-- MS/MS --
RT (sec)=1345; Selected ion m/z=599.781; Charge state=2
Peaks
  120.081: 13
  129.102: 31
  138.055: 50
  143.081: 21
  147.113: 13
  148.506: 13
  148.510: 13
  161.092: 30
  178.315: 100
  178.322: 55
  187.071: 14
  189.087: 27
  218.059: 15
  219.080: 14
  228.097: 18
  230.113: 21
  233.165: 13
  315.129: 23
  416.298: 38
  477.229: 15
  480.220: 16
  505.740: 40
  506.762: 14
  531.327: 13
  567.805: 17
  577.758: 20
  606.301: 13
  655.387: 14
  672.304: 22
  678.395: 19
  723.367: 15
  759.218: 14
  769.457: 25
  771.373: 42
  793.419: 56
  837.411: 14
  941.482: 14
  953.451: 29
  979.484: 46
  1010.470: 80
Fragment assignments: 147.113: y1 +K, 416.298: y3 +LR, 531.327: y4 +D, 678.395: y5 +F, 793.419: y6 +D, 953.451: y7 +C[Carbamidomethyl], 477.229: y7^2+, 1010.470: y8 +G, 505.740: y8^2+, 189.087: b2 +ST, 129.102: y1-H2O, 228.097: b3-H2O, 161.092: a2, 120.081: imm F
Ranked matches:
#1 STGC[Carbamidomethyl]DFDLRK (50%)
#2 STGC[Carbamidomethyl]DFDIRK (50%)

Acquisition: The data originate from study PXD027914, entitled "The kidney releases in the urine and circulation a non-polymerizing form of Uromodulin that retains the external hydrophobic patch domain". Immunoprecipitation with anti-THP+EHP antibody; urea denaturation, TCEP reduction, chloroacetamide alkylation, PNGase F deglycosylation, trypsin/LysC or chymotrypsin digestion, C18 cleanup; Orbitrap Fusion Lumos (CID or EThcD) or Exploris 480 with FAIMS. Recorded for this sample: organism: Homo sapiens; method: Orbitrap Fusion Lumos, trypsin digest, EThcD. The protease here was trypsin. The data were collected using HCD fragmentation.